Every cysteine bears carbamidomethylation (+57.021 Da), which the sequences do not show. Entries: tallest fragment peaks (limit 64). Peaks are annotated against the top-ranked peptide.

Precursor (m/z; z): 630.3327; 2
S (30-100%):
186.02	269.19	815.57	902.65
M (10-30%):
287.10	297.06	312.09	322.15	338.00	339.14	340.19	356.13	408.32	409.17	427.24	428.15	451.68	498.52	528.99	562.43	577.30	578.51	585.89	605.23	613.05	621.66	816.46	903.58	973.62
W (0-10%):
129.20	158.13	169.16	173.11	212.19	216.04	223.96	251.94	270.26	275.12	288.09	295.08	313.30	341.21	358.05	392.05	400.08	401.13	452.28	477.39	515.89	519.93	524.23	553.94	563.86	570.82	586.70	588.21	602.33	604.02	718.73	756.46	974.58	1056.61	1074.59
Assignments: 275.12 is y3, 477.39 is y5, 605.23 is y6, 815.57 is y8, 408.32 is y8^2, 902.65 is y9, 451.68 is y9^2, 973.62 is y10, 1074.59 is y11, 186.02 is b2, 287.10 is b3, 358.05 is b4, 129.20 is y1-H2O, 588.21 is y6-NH3, 1056.61 is y11-H2O, 169.16 is b2-NH3, 269.19 is b3-H2O, 340.19 is b4-H2O, 427.24 is b5-H2O, 524.23 is b6-H2O, 158.13 is a2, 621.66 is parent-H2O^2, 816.46 is y8 isotope, 903.58 is y9 isotope, 974.58 is y10 isotope
Matches:
- ANTASPLQTTGAK	99%
Precursor mass error: -0.7 ppm
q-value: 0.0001
Protein match: ATP synthase subunit beta (atpD, A0A1S1P256)
Residues: 2-14
Organism: Methylorubrum extorquens
Order not shown by the fragments: A1-N2, P6-L7, G11-K13

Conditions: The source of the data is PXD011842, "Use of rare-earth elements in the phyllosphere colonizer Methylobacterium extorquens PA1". This one is from Methylorubrum extorquens PA1. The sample: strain: PA1; material: bacterial cells; setting: in planta (Arabidopsis thaliana phyllosphere). Digestion enzyme: trypsin. These are HCD spectra acquired on Orbitrap Fusion. Expect fragment mass errors of up to 0.5 m/z.